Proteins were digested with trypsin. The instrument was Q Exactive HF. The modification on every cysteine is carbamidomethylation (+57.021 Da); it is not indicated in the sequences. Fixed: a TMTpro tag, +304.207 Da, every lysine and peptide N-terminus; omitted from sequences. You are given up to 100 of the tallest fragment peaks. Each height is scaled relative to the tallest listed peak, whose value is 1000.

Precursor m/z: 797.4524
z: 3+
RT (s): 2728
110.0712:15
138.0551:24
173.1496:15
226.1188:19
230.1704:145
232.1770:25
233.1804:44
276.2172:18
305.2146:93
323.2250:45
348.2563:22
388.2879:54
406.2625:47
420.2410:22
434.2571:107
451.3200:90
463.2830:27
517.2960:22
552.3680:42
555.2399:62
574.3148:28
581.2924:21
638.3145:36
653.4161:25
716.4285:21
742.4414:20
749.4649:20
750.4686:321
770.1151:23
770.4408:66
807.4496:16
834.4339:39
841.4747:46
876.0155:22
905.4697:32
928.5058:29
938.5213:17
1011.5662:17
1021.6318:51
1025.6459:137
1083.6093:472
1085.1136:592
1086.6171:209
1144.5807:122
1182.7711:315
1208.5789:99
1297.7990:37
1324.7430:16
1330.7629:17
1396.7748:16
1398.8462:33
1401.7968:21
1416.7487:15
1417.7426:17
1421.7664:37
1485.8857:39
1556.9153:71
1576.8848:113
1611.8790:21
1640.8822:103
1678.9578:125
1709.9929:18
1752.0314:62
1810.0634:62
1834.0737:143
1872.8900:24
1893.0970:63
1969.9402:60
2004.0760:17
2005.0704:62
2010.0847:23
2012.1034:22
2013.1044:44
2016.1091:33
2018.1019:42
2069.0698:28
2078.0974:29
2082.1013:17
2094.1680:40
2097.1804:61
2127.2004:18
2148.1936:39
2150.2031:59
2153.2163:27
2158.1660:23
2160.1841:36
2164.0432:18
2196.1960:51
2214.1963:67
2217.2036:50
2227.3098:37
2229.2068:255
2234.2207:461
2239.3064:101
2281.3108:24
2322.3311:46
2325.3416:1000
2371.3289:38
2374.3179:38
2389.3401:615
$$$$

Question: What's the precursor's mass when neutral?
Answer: From (m/z − 1.00728) × 3 we get 2389.335 Da.

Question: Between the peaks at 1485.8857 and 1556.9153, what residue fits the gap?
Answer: Gap: 71.0296 | Match: alanine (A) | Residue mass: 71.0371

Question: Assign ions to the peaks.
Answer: 451.3200 y1, 552.3680 y2, 653.4161 y3, 750.4686 y4, 1182.7711 y5, 1297.7990 y6, 1398.8462 y7, 1485.8857 y8, 1556.9153 y9, 1810.0634 y12, 434.2571 b1, 581.2924 b2, 638.3145 b3, 834.4339 b5, 905.4697 b6, 1208.5789 b9, 1640.8822 b10, 770.4408 y9-NH3(2+), 1893.0970 y13-CH4SO, 517.2960 b2-CH4SO, 574.3148 b3-CH4SO, 841.4747 b6-CH4SO, 928.5058 b7-CH4SO, 1144.5807 b9-CH4SO, 1576.8848 b10-CH4SO, 406.2625 a1, 305.2146 whole tag

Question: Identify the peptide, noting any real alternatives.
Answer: EM(+15.99)GPVASTDKPTTK [very high]